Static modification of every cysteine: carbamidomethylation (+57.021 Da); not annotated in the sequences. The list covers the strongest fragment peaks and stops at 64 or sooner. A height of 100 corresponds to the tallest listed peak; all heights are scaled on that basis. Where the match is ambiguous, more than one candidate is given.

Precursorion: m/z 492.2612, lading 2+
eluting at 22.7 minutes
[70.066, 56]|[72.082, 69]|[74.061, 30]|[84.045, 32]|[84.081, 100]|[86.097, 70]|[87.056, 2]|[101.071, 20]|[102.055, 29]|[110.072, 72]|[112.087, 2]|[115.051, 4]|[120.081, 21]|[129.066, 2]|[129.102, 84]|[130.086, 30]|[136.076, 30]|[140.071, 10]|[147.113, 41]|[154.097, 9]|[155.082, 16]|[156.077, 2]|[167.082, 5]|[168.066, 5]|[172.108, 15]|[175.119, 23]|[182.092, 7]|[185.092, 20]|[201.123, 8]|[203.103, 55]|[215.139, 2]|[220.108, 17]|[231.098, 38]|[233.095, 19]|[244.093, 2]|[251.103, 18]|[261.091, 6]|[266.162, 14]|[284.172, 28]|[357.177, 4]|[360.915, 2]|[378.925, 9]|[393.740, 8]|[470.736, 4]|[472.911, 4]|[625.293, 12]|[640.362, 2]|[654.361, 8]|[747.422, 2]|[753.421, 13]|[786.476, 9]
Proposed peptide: TEVEQLHK (near certain, 98%)
Modifications: none
Error: -0.5 ppm
Observed mass: 982.508 Da
Stretches of unproven order: T1-E2, E4-L6
Peak assignments:
[70.066, 56] <none>|[72.082, 69] <imm V>|[74.061, 30] <a1>|[84.045, 32] <imm E-18>|[84.081, 100] <imm K-17>|[86.097, 70] <imm L/I>|[87.056, 2] <none>|[101.071, 20] <imm Q>|[102.055, 29] <imm E>|[110.072, 72] <imm H>|[112.087, 2] <none>|[115.051, 4] <none>|[120.081, 21] <none>|[129.066, 2] <none>|[129.102, 84] <y1-18>|[130.086, 30] <y1-17>|[136.076, 30] <none>|[140.071, 10] <none>|[147.113, 41] <y1>|[154.097, 9] <none>|[155.082, 16] <none>|[156.077, 2] <none>|[167.082, 5] <none>|[168.066, 5] <none>|[172.108, 15] <none>|[175.119, 23] <none>|[182.092, 7] <none>|[185.092, 20] <none>|[201.123, 8] <none>|[203.103, 55] <a2>|[215.139, 2] <none>|[220.108, 17] <none>|[231.098, 38] <b2>|[233.095, 19] <none>|[244.093, 2] <none>|[251.103, 18] <none>|[261.091, 6] <none>|[266.162, 14] <y2-18>|[284.172, 28] <y2>|[357.177, 4] <VEQ internal>|[360.915, 2] <none>|[378.925, 9] <none>|[393.740, 8] <none>|[470.736, 4] <none>|[472.911, 4] <none>|[625.293, 12] <none>|[640.362, 2] <none>|[654.361, 8] <y5>|[747.422, 2] <none>|[753.421, 13] <y6>|[786.476, 9] <none>

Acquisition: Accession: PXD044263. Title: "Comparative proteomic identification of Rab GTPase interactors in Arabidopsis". Sample: Arabidopsis thaliana. Sample details: strain: Col-0; material: roots; treatment: naphthyl acetic acid; dose: 5 µM; time: 3 days after treatment (17 days growth); medium: 0.3x Murashige and Skoog, 1% sucrose, liquid; extract: anti-GFP co-immunoprecipitation of crosslinked microsomes. The proteins were cleaved with trypsin. Mass spectrometer: Q Exactive.